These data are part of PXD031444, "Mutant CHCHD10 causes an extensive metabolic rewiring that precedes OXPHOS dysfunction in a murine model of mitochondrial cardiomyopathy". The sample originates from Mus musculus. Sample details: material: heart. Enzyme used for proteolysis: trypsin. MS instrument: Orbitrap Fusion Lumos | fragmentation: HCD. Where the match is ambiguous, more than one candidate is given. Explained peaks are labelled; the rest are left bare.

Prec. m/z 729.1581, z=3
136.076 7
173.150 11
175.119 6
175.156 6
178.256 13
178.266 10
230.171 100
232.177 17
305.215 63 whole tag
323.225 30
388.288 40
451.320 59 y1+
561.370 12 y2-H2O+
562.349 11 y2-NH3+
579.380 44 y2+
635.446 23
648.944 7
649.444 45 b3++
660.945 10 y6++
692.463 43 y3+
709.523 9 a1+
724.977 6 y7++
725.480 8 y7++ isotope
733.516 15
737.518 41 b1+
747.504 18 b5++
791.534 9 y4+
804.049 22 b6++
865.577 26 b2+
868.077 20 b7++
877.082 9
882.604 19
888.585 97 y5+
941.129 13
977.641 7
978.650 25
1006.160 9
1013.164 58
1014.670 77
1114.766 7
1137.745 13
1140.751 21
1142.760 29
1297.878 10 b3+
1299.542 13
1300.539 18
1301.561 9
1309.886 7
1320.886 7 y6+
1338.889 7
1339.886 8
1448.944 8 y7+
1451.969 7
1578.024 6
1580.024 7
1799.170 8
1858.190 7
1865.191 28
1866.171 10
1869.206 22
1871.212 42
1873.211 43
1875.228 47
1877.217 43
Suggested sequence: (tmtpro)-K(tmtpro)QK(tmtpro)PVLQK(tmtpro)
Estimated probability: 99%
PTMs: a TMTpro tag on the N-terminus, a TMTpro tag on K1, a TMTpro tag on K3 and a TMTpro tag on K8; Elemental formula: C76[13C]28H181N17[15N]8O23; Monoisotopic mass: 2184.4464 Da; Error: +2.8 ppm; Explained intensity: 39%; Cleavages seen: 7 of 7; Protein match: 2-oxoglutarate dehydrogenase complex component E1 (Ogdh, Q60597); Location: 532-539; Observed mass: 2184.452 Da